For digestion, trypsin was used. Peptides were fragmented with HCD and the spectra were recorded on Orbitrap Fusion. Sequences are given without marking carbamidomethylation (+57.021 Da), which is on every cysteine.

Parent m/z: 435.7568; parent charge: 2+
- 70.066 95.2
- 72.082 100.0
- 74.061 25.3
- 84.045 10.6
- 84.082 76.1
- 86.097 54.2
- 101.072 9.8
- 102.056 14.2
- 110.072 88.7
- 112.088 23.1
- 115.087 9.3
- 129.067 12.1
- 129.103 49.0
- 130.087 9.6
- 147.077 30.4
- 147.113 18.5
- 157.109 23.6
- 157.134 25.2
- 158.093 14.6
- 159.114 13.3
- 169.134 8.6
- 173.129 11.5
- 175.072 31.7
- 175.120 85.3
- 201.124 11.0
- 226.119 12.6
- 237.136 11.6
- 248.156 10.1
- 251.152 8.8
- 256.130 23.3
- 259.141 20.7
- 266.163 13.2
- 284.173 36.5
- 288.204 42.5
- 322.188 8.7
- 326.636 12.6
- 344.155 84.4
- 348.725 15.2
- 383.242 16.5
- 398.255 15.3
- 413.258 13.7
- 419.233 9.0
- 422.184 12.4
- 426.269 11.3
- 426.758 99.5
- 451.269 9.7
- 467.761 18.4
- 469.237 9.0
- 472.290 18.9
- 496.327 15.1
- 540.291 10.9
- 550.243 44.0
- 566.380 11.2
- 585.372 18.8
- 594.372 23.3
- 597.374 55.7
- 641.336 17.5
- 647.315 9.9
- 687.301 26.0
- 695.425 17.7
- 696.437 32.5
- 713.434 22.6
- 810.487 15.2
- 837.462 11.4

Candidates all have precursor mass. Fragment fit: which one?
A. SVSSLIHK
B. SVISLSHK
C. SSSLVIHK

(C)
Compare the matched b and y ions: 3 for A, 2 for B and 6 for C.

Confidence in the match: good, 95%
Ions assigned: 72.082 imm. V, 84.082 imm. K-NH3, 86.097 imm. L/I, 110.072 imm. H, 129.103 y1-H2O, 130.087 y1-NH3, 147.077 a2, 147.113 y1, 175.072 b2, 266.163 y2-H2O, 284.173 y2, 348.725 y6++, 496.327 y4, 696.437 y6
Looks chimeric with: RQLPVTR/2 at m/z 435.27, with 175.120 y1, 398.255 b3, 472.290 y4, 585.372 y5, 594.372 b5, 695.425 b6, 713.434 y6